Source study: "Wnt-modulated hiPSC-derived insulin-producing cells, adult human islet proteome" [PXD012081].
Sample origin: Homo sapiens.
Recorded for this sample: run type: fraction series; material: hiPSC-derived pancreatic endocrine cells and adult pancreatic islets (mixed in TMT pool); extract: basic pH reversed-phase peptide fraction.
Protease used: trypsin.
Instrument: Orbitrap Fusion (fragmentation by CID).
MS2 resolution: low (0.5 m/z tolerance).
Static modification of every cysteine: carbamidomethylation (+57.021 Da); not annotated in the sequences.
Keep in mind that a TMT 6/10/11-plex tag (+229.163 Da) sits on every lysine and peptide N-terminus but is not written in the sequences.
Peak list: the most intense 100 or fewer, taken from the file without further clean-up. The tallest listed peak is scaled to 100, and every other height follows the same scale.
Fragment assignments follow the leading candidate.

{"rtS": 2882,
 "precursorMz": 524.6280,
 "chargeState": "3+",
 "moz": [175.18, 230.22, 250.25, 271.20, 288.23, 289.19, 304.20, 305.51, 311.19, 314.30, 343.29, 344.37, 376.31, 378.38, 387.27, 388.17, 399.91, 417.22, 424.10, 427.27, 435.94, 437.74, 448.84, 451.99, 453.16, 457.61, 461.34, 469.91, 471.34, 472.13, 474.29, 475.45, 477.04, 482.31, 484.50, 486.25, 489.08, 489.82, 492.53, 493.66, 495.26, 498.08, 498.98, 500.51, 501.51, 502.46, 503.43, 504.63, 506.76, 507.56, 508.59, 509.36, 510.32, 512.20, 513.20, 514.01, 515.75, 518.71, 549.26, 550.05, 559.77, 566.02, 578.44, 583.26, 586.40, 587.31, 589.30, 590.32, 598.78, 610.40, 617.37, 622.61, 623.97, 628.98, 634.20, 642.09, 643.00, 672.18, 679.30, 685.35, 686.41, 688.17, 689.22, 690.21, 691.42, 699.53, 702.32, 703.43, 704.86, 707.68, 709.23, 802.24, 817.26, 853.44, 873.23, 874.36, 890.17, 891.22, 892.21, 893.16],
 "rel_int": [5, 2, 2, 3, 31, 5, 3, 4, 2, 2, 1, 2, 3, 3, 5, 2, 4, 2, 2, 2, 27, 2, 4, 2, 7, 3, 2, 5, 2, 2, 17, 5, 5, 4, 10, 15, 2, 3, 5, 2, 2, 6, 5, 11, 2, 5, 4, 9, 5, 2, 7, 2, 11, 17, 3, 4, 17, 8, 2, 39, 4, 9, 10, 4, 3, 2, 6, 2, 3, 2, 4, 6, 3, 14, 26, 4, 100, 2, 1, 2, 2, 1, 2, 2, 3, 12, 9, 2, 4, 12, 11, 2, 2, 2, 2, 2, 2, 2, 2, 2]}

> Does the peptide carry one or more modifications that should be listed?
Nope.

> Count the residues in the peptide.
Peptide length = 11 residues.

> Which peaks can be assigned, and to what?
y1 175.18
y2 288.23
b5(2+) 435.94
y4 474.29
y4 iso1 475.45
prec-18(3+) 518.71
b7(2+) 550.05
b8(2+) 578.44
y5 589.30
y5 iso1 590.32
b9(2+) 643.00
b10(2+) 699.53
y6 702.32
y6 iso1 703.43

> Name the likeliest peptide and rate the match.
#1 LRQQDLDGELR: confident